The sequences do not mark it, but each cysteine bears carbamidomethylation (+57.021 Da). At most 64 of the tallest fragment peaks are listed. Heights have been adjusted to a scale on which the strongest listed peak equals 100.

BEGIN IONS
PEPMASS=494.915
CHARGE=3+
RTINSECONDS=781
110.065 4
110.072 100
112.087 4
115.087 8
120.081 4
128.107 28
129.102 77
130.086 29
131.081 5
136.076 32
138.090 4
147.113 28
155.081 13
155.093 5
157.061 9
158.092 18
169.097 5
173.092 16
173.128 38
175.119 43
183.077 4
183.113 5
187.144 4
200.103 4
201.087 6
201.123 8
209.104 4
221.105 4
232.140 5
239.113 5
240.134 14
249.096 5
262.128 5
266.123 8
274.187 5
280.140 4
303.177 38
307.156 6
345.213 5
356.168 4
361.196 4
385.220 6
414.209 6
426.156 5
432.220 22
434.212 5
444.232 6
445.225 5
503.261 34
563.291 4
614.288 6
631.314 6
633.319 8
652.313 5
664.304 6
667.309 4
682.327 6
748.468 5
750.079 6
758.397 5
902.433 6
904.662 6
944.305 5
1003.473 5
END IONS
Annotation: [(110.072, "imm. H"), (175.119, "y1"), (303.177, "y3"), (173.128, "a2"), (503.261, "y5"), (432.220, "y4"), (158.092, "y1-NH3"), (173.092, "internal TA"), (155.081, "internal TA-H2O"), (201.123, "b2"), (201.087, "internal AE"), (307.156, "y6-H2O++"), (902.433, "y9"), (631.314, "y6"), (414.209, "y4-H2O"), (614.288, "y6-NH3"), (183.113, "b2-H2O"), (1003.473, "y10"), (239.113, "internal HT"), (232.140, "y2"), (563.291, "b6-H2O"), (200.103, "internal AQ"), (209.104, "internal AH"), (183.077, "internal AE-H2O"), (280.140, "internal AAH"), (112.087, "imm. R-NH3"), (221.105, "internal HT-H2O")]
Sequence: VTAAHTAEAQAEAGR [high]
PTMs: none; Formula: C60H99N21O23; Share of listed intensity explained: 53%; Bonds covered: 9 of 14; Source protein: Transcription factor E4F1 (E4F1, Q66K89); Location: 9-23; Order not fixed by the main ion series: V1-T2, A3-H5, A7-A9

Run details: Sample: Homo sapiens. Recorded for this sample: strain: HEK293T; material: cells; treatment: RAD52-FLAG bait; extract: anti-FLAG immunoprecipitation. The protein sample was treated with trypsin for digestion. Acquisition details: instrument Q Exactive, fragmentation HCD.